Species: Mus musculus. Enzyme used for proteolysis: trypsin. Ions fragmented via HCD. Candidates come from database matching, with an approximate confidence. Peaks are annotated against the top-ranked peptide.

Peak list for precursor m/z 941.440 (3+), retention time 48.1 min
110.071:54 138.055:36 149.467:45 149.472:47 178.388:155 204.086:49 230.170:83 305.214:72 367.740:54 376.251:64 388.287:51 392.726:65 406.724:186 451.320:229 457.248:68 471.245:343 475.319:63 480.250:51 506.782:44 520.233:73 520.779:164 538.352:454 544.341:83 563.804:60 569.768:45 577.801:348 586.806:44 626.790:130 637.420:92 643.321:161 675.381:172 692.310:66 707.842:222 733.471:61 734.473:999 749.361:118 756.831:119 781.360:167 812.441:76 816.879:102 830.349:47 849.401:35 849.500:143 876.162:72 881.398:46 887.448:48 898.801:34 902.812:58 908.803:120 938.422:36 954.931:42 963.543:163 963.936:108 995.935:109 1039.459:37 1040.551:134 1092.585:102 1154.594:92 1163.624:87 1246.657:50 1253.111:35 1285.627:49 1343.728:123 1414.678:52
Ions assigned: 451.320: y1 | 538.352: y2 | 637.420: y3 | 734.473: y4 | 367.740: y4^2 | 849.500: y5 | 963.543: y6 | 1092.585: y7 | 1163.624: y8 | 376.251: b1 | 475.319: b2 | 1039.459: b6 | 520.233: b6^2 | 569.768: b7^2 | 626.790: b8^2 | 692.310: b9^2 | 756.831: b10^2 | 830.349: b11^2 | 1246.657: y9-CH4SO | 544.341: b3-H3PO4 | 675.381: b4-H3PO4 | 812.441: b5-H3PO4 | 406.724: b5-H3PO4^2 | 471.245: b6-H3PO4^2 | 1040.551: b7-H3PO4 | 520.779: b7-H3PO4^2 | 1154.594: b8-H3PO4 | 577.801: b8-H3PO4^2 | 1285.627: b9-H3PO4 | 643.321: b9-H3PO4^2 | 1414.678: b10-H3PO4 | 707.842: b10-H3PO4^2 | 781.360: b11-H3PO4^2 | 816.879: b12-H3PO4^2 | 881.398: b13-H3PO4^2 | 938.422: b14-H3PO4^2 | 995.935: b15-H3PO4^2 | 110.071: immonium H | 305.214: intact tag
Proposed peptides:
* [TMTpro]-AVS[Phospho]MHEVNMEM[Oxidation]AENDPVSK[TMTpro]	almost certain, 99%
Formula: C102[13C]14H191N26[15N]4O42PS3
Theoretical neutral mass: 2821.2983 Da